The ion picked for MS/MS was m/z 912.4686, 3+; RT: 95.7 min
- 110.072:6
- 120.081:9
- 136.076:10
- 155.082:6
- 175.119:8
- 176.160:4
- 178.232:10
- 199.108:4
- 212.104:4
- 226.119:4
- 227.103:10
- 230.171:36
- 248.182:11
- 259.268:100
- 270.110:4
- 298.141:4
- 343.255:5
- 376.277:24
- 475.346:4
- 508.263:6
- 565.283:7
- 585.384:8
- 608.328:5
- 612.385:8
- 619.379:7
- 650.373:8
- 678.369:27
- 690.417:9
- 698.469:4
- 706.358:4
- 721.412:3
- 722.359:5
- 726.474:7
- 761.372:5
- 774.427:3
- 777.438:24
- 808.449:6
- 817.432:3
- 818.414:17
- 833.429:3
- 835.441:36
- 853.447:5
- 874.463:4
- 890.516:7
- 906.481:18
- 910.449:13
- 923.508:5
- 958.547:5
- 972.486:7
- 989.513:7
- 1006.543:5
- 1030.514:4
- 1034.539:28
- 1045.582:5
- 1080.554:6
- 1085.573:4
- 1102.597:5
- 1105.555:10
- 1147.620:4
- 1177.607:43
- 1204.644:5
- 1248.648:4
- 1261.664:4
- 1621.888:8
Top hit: [+229.1629]-YDGLVEQIGGPEAPGIGFAMSIER (99%)
Mods: a TMT 6/10/11-plex tag on the N-terminus
Calculated monoisotopic mass: 2734.3839 Da
Share of listed intensity explained: 41%
Backbone bonds with an ion: 15 of 23
Species: Bacillus subtilis
Neutral mass: 2734.384 Da
Order not shown by the fragments: Y1-D2, P11-E12, G15-I16, G17-F18, A19-E23
Interpreted peaks: 120.081 Imm-F, 136.076 Imm-Y, 175.119 y(1), 212.104 int(GGP), 226.119 int(APG), 230.171 whole tag, 298.141 int(PEA), 508.263 b(2), 565.283 b(3), 650.373 a(4), 678.369 b(4), 706.358 y(6), 777.438 b(5), 906.481 b(6), 910.449 y(8), 1006.543 a(7), 1034.539 b(7), 1080.554 y(10), 1147.620 b(8), 1177.607 y(11), 1204.644 b(9), 1248.648 y(12), 1261.664 b(10)

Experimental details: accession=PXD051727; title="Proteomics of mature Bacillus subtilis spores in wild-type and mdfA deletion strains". The biological source of the sample is Bacillus subtilis PY79. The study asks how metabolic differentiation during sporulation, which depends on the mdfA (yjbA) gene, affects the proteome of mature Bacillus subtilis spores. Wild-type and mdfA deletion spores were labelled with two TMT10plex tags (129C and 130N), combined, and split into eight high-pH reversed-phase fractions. Protein digestion was performed with trypsin. Acquisition was done on Orbitrap Fusion.